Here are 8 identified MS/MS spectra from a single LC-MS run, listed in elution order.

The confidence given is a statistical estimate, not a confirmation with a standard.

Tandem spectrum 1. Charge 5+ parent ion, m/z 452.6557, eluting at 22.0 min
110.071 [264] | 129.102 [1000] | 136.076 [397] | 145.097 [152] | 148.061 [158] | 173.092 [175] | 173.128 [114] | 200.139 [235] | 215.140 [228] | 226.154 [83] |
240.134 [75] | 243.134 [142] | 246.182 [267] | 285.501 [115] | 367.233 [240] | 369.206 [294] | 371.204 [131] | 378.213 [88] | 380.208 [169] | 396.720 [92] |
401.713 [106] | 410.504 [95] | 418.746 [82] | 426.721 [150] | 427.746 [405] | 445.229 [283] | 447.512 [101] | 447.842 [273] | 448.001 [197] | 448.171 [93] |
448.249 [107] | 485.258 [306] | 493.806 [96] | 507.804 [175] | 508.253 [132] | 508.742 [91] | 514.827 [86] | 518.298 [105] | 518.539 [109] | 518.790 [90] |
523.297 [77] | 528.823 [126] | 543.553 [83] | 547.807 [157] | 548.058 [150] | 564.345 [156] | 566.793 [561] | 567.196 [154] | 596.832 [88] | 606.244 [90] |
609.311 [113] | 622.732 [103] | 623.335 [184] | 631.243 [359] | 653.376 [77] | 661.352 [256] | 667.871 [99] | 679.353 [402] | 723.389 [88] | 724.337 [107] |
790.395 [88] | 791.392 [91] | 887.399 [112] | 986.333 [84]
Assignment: ATEKKQKSILYDERSVHKV, probability 0.90
Modified residues: none
Monoisotopic mass: 2258.2383 Da
Intensity explained: 30%
Ion assignments:
  110.071 imm(H)
  136.076 imm(Y)
  145.097 a2
  173.092 b2
  246.182 y2
  285.501 y7+++
  418.746 y7-H2O++
  427.746 y7++
  485.258 y8++
  507.804 b9++
  564.345 b10++
  566.793 y9++
  623.335 y10++
  653.376 y16+++
  723.389 y12++

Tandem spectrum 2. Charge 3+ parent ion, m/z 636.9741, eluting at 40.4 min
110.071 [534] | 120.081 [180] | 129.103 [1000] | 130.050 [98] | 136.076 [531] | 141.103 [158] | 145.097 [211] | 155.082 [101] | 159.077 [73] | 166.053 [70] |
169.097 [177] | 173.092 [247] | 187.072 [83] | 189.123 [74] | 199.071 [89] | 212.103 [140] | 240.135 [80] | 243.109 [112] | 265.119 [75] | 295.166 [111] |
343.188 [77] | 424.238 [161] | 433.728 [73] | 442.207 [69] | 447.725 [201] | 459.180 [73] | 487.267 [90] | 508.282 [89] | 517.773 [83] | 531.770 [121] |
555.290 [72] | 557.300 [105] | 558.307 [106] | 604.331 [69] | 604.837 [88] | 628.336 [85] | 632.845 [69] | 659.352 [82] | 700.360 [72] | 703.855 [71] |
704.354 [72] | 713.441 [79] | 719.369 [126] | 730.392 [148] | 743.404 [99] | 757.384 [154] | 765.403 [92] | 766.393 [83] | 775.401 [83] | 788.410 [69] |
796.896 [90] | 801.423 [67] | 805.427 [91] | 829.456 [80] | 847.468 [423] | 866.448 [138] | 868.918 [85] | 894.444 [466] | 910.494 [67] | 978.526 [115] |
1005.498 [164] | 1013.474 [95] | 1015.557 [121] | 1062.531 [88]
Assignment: ATGSGENSTVAEHLIAQHS, probability 0.90
Modified residues: none
Monoisotopic mass: 1907.8973 Da
Intensity explained: 23%
Ion assignments:
  110.071 imm(H)
  145.097 a2
  155.082 b2-H2O
  173.092 b2
  212.103 b3-H2O
  243.109 y2
  442.207 y4
  555.290 y5
  703.855 y13++
  704.354 y13++ isotope
  788.410 y7-NH3
  796.896 y15++
  805.427 y7
  868.918 y17++
  1005.498 y9

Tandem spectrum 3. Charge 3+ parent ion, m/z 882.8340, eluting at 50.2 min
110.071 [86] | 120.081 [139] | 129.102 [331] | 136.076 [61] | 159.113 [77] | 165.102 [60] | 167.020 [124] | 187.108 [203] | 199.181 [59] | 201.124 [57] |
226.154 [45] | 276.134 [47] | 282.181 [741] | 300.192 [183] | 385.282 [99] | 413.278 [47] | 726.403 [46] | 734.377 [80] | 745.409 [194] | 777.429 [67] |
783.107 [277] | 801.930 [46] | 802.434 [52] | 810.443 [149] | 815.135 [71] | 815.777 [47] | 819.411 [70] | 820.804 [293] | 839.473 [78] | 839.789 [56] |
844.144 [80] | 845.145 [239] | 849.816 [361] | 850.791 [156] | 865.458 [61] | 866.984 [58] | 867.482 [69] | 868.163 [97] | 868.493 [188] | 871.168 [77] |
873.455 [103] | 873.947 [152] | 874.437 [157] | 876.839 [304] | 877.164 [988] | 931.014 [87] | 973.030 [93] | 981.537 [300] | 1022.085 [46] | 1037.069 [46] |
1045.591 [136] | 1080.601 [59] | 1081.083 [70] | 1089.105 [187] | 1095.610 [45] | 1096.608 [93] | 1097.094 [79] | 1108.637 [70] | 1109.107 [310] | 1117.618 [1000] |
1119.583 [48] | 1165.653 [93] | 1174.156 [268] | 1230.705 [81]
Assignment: VSLIGSKTQIPTQRYGRRPYGVGL, probability 0.90
Modified residues: none
Monoisotopic mass: 2645.4766 Da
Intensity explained: 67%
Ion assignments:
  136.076 imm(Y)
  159.113 a2
  187.108 b2
  201.124 int SL
  282.181 b3-H2O
  300.192 b3
  385.282 a4
  413.278 b4
  783.107 y21+++
  801.930 y14-NH3++
  802.434 y14-NH3++ isotope
  810.443 y14++
  820.804 y22+++
  849.816 y23+++
  866.984 y15++
  867.482 y15++ isotope
  876.839 precursor-H2O+++
  877.164 precursor-NH3+++
  931.014 y16++
  973.030 y17-NH3++
  981.537 y17++
  1037.069 y18-NH3++
  1045.591 y18++
  1080.601 y19-NH3++
  1089.105 y19++
  1109.107 y20-NH3++
  1117.618 y20++
  1165.653 y21-NH3++
  1174.156 y21++
  1230.705 y22++

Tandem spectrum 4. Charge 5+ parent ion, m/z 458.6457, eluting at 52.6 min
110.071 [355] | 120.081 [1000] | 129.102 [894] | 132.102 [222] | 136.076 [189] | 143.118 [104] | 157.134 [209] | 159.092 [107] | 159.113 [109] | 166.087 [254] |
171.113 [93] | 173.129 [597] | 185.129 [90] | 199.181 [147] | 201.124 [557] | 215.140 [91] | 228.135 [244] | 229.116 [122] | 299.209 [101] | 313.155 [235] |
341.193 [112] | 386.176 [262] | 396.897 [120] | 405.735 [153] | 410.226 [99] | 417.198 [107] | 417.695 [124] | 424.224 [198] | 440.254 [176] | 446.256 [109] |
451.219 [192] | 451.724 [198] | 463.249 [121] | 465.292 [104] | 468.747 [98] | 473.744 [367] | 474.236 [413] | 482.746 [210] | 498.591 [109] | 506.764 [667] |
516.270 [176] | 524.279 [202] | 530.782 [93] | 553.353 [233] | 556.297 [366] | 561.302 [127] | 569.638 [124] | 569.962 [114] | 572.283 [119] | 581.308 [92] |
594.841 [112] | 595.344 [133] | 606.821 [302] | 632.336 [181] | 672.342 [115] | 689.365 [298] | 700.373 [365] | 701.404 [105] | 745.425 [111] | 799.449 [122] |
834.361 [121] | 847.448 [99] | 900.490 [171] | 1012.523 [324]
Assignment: QQEHKAEIITVSDGRGVKFF, probability 0.90
Modified residues: none
Monoisotopic mass: 2288.1913 Da
Intensity explained: 39%
Ion assignments:
  110.071 imm(H)
  120.081 imm(F)
  166.087 y1
  313.155 y2
  386.176 int DGRG
  405.735 y7++
  417.198 b7-H2O++
  417.695 b7-NH3++
  424.224 y3-NH3
  463.249 y8++
  473.744 b8-H2O++
  474.236 b8-NH3++
  482.746 b8++
  506.764 y9++
  556.297 y10++
  606.821 y11++
  1012.523 y9

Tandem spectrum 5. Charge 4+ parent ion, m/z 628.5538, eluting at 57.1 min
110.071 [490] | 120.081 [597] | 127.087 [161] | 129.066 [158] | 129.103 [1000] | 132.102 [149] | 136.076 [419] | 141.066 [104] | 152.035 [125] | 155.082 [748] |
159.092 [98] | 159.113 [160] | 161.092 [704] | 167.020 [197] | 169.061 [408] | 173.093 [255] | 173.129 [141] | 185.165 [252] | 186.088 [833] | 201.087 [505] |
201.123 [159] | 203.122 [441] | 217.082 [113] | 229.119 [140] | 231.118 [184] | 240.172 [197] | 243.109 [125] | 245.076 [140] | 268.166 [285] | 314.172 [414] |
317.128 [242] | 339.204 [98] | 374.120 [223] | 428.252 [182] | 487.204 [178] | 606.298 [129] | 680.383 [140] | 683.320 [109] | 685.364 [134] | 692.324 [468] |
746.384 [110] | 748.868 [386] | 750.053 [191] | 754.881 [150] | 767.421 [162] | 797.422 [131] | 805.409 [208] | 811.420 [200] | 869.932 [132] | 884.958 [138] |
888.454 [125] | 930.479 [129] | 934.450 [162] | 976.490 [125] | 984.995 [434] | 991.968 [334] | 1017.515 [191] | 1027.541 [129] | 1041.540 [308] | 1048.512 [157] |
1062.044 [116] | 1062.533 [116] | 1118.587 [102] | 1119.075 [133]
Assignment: GQMVIDEELLGDGHSYSPRAIHS, probability 0.99
Modified residues: none
Monoisotopic mass: 2510.1860 Da
Intensity explained: 35%
Ion assignments:
  110.071 imm(H)
  136.076 imm(Y)
  169.061 b2-NH3
  186.088 b2
  243.109 y2
  317.128 b3
  374.120 int DEE
  487.204 int IDEE
  606.298 y11++
  680.383 y6
  683.320 y13-H2O++
  692.324 y13++
  748.868 y14++
  767.421 y7
  805.409 y15++
  869.932 y16++
  930.479 y8
  934.450 y17++
  991.968 y18++
  1017.515 y9
  1048.512 y19++

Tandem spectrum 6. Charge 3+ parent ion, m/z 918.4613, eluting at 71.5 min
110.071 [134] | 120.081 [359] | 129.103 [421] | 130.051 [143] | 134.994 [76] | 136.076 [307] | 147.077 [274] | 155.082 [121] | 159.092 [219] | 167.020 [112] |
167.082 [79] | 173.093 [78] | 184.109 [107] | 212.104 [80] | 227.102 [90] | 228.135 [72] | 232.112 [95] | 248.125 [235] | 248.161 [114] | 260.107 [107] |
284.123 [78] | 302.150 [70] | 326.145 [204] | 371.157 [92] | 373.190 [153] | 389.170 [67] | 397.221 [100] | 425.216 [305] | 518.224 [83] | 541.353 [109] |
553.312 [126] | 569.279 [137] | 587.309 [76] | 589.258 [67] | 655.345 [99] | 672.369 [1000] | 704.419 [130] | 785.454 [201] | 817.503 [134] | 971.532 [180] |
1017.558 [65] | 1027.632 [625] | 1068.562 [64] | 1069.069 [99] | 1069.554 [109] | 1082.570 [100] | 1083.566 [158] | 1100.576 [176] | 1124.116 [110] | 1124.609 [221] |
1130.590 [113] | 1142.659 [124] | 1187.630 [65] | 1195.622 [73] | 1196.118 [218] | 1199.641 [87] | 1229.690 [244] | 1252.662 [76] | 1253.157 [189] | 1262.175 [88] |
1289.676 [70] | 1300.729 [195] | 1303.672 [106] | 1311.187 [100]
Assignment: QMLNVQNKNSSYFVEWIPNNVKT, probability 0.90
Modified residues: none
Monoisotopic mass: 2752.3643 Da
Intensity explained: 40%
Ion assignments:
  120.081 imm(F)
  136.076 imm(Y)
  159.092 imm(W)
  232.112 a2
  248.161 y2
  260.107 b2
  326.145 int PNN
  373.190 b3
  397.221 int WIP
  425.216 int PNNV
  553.312 int PNNVK
  569.279 b5-NH3
  655.345 y6-NH3
  672.369 y6
  785.454 y7
  971.532 y8
  1082.570 y9-H2O
  1100.576 y9
  1199.641 y10
Probably co-isolated: ATESFASDPILYRPVAV, charge 2, m/z 918.48; its peaks: b2 173.093, b4 389.170, y9 1027.632, y10 1142.659, y11 1229.690, y12 1300.729

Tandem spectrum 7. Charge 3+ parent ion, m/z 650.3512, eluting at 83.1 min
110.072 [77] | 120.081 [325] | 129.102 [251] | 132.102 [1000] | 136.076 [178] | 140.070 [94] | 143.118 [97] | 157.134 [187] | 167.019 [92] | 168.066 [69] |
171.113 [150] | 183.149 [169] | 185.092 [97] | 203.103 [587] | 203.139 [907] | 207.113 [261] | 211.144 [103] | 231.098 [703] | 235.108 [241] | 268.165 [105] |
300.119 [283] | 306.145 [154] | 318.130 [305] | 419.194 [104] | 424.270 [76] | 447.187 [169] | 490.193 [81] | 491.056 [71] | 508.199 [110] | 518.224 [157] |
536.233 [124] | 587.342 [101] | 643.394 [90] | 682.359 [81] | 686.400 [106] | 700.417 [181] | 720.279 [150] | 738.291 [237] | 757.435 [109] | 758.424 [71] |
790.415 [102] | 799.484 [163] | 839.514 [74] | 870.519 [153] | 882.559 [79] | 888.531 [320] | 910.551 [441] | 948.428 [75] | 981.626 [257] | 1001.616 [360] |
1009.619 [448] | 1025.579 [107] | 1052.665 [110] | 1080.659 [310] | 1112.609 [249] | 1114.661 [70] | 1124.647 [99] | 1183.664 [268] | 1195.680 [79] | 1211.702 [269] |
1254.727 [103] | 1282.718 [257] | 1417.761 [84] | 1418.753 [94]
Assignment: TESFASDPILYRPVAVAL, probability 0.90
Modified residues: none
Monoisotopic mass: 1948.0306 Da
Intensity explained: 56%
Ion assignments:
  120.081 imm(F)
  132.102 y1
  136.076 imm(Y)
  143.118 int VA-CO
  171.113 int VA
  183.149 int PI-CO
  203.103 a2
  203.139 y2
  207.113 int SF-CO
  211.144 int PI
  231.098 b2
  235.108 int SF
  268.165 int PVA
  300.119 b3-H2O
  306.145 int SFA
  318.130 b3
  424.270 int RPVA
  447.187 b4-H2O
  518.224 b5-H2O
  536.233 b5
  643.394 int PILYR
  720.279 b7-H2O
  738.291 b7
  888.531 y8
  948.428 b9
  1001.616 y9

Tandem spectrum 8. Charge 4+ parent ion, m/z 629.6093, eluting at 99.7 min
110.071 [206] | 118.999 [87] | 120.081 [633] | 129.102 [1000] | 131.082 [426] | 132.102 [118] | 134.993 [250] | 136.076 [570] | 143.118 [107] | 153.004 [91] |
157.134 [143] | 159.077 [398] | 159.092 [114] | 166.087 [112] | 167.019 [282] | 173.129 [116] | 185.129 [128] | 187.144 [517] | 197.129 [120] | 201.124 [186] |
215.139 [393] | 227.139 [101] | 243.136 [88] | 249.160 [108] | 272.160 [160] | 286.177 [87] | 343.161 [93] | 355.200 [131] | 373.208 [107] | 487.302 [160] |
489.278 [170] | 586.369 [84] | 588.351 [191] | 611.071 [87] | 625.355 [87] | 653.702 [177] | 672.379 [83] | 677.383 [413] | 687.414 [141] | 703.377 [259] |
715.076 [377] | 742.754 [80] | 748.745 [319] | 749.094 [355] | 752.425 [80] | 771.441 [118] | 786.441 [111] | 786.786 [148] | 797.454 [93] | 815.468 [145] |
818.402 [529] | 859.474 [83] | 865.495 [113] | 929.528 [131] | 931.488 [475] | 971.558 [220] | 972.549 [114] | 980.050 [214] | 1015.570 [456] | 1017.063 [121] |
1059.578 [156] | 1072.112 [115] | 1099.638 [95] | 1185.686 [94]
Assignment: SALTLATETVRSILKIDDVVNTR, probability 0.99
Modified residues: none
Monoisotopic mass: 2514.4017 Da
Intensity explained: 51%
Ion assignments:
  131.082 a2
  157.134 int AL-CO
  159.077 b2
  173.129 int TV-CO
  185.129 int AL
  187.144 int LT-CO
  197.129 int LT-H2O
  201.124 int TV
  215.139 int LT
  272.160 b3
  286.177 int ALT
  355.200 b4-H2O
  373.208 b4
  489.278 y4
  588.351 y5
  625.355 precursor-NH3++++
  653.702 y17+++
  672.379 b13++
  677.383 y18+++
  703.377 y6
  715.076 y19+++
  786.441 y21+++
  818.402 y7
  929.528 y16++
  931.488 y8
  980.050 y17++
  1015.570 y18++
  1059.578 y9
  1072.112 y19++

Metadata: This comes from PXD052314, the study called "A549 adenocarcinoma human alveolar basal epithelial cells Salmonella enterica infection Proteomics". The study's record names Escherichia coli and Homo sapiens. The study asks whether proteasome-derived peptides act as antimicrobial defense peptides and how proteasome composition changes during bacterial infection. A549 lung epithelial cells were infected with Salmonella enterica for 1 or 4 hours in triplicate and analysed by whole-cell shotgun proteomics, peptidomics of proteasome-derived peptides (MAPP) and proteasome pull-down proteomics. Sample conditions: strain: A549; material: cells. Sample preparation did not include digestion with a protease. MS2 spectra: HCD, acquired on Orbitrap Exploris 480.